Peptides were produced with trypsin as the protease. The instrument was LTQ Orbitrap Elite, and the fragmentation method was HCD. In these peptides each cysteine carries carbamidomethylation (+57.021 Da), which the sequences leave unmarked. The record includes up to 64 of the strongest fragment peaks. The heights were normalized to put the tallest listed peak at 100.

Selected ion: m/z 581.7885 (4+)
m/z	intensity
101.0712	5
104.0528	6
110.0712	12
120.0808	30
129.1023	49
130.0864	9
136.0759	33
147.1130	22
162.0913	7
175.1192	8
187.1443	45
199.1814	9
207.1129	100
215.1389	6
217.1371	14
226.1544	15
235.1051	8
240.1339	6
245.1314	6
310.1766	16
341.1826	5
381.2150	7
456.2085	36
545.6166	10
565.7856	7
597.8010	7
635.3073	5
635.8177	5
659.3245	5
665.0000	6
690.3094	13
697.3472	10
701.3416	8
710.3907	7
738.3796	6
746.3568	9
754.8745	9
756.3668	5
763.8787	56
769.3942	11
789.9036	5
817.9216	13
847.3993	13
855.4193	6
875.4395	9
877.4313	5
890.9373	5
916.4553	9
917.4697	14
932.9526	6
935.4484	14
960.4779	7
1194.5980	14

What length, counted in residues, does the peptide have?
It contains 20 residues.

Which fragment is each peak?
147.11 = y(1) | 310.18 = y(2) | 381.22 = y(3) | 659.32 = y(5) | 746.36 = y(6) | 847.40 = y(7) | 960.48 = y(8) | 1194.60 = y(10) | 597.80 = y(10)^2 | 769.39 = y(13)^2 | 817.92 = y(14)^2 | 545.62 = y(14)^3 | 875.44 = y(15)^2 | 932.95 = y(16)^2 | 665.00 = y(17)^3 | 697.35 = y(18)^3 | 235.11 = b(2) | 690.31 = b(6) | 565.79 = b(10)^2 | 789.90 = b(14)^2 | 129.10 = y(1)-H2O | 130.09 = y(1)-NH3 | 207.11 = a(2) | 187.14 = int(LT-CO) | 215.14 = int(LT) | 226.15 = int(PK) | 341.18 = int(PKD) | 456.21 = int(PKDD) | 101.07 = Imm-Q | 104.05 = Imm-M | 110.07 = Imm-H | 120.08 = Imm-F | 136.08 = Imm-Y

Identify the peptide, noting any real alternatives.
#1 SFPKDDPSQKPHLTSFMAYK: 0.99

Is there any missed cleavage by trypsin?
1: after K4.

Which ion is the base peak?
The ion a(2) accounts for m/z 207.1129: the first 2 residues (SF), charge 1+, minus CO.